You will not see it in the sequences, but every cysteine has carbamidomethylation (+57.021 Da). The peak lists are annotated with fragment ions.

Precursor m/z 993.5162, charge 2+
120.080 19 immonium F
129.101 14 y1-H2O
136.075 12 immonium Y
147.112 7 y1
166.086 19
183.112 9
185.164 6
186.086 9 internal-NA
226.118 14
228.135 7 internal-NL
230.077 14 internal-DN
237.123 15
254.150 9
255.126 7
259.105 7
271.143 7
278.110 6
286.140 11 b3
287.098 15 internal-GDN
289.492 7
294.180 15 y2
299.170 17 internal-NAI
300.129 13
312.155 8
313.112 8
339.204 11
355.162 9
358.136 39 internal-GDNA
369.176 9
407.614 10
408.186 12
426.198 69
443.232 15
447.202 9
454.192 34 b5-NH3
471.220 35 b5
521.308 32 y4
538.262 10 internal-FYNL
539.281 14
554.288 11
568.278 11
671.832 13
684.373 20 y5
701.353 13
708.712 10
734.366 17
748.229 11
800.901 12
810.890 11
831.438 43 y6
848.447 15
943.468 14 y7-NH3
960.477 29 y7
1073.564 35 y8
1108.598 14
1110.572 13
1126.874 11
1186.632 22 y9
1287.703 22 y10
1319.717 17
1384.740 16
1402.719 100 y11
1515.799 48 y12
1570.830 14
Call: IGDNAIDTLLEFYNLFK
How sure: 99%
Modified residues: none
Precursor error: +1.6 ppm
Share of listed intensity explained: 55%
Precursor neutral mass: 1985.018 Da
Termini: one end was not made by the enzyme

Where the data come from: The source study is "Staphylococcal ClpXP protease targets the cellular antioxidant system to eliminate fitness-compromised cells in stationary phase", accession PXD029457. Source organism: Staphylococcus aureus. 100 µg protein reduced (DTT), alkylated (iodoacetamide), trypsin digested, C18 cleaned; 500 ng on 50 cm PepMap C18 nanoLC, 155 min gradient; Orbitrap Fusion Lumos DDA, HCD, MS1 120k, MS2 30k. Protease for the digest: trypsin. The instrument was Orbitrap Fusion Lumos.